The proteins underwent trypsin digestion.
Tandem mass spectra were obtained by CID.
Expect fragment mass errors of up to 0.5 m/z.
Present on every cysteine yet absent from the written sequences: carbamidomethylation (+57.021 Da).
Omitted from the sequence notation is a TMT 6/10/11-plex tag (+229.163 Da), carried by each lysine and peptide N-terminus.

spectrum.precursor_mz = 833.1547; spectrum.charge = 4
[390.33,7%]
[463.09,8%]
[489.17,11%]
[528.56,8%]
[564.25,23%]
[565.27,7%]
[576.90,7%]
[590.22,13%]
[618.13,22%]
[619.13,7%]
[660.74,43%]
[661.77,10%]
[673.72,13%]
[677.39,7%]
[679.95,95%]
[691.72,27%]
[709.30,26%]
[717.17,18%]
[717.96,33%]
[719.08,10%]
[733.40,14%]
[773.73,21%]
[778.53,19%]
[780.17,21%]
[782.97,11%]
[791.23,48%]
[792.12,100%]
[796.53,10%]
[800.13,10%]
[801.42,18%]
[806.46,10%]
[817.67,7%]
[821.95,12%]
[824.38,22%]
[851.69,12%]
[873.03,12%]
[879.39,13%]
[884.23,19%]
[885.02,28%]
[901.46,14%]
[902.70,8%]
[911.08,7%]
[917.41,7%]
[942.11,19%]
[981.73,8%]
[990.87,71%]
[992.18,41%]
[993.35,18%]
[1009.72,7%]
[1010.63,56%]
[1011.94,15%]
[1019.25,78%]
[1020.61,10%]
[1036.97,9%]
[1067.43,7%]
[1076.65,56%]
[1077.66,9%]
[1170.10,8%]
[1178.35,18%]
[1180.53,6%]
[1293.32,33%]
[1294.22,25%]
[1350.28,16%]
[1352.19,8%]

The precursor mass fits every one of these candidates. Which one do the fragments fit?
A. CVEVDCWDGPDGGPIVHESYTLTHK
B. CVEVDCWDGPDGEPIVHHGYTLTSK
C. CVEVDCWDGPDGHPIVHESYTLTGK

CVEVDCWDGPDGEPIVHHGYTLTSK, labeled B. Per candidate, the matched b and y ions number 20 for A, 26 for B and 20 for C.

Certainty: high
Peak annotations: 463.09 y2, 489.17 b2, 564.25 y3, 565.27 y3 13C, 590.22 a3 or y14(3+), 618.13 b3, 619.13 b3 13C, 660.74 y16(3+), 677.39 y4, 679.95 y17(3+), 717.17 b4, 717.96 y18(3+), 778.53 y5, 780.17 y19(3+), 791.23 y12(2+), 801.42 b12-18(2+), 884.23 y14(2+), 942.11 y15(2+), 990.87 y16(2+), 992.18 b6, 993.35 b6 13C, 1019.25 y17(2+), 1067.43 y18-18(2+), 1076.65 y18(2+), 1178.35 b7, 1293.32 b8, 1294.22 b8 13C, 1350.28 b9